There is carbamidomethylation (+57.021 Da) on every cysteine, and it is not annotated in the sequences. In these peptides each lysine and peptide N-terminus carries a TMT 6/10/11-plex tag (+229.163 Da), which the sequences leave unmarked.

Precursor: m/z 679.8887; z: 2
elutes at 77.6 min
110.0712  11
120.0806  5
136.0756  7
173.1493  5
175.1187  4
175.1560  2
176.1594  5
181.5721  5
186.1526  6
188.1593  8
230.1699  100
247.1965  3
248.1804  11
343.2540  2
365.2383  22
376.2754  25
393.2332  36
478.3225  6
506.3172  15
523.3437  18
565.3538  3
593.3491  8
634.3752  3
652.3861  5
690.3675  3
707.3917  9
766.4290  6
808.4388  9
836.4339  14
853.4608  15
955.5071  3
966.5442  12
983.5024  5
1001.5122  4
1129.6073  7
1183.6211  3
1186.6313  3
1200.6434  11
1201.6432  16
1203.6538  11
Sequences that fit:
#1 YLSNEFK (99%)
PTMs: only the fixed ones; Molecular formula: C58[13C]8H101N11[15N]2O17; Monoisotopic mass: 1357.7647 Da; Mass error: -1.4 ppm; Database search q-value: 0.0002; From protein: Calsyntenin-1 (Clstn1, Q9EPL2); Species: Mus musculus; Neutral mass: 1357.763 Da; Order not shown by the fragments: none
Annotation:
ion	m/z
y1	376.2754
y2	523.3437
y3	652.3861
y4	766.4290
y5	853.4608
y6	966.5442
b1	393.2332
b2	506.3172
b3	593.3491
b4	707.3917
b5	836.4339
b6	983.5024
y3-H2O	634.3752
b4-NH3	690.3675
a1	365.2383
a2	478.3225
a3	565.3538
a5	808.4388
a6	955.5071
immonium F	120.0806
immonium Y	136.0756
cleaved tag	230.1699

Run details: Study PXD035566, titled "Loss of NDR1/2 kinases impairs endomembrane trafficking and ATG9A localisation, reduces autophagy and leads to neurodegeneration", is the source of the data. The biological source of the sample is Mus musculus. Conditions of this sample: strain: C57BL/6J background; material: hippocampus; time: postnatal day 20; extract: total proteome (phospho-enrichment flow-through), high-pH reversed-phase fraction; tmt mix: 5 control and 5 Ndr1/2 double knockout hippocampi; fraction: high-pH fraction 4. Enzymatic digestion was performed using trypsin. Fragmentation by HCD; spectra measured on Orbitrap Eclipse.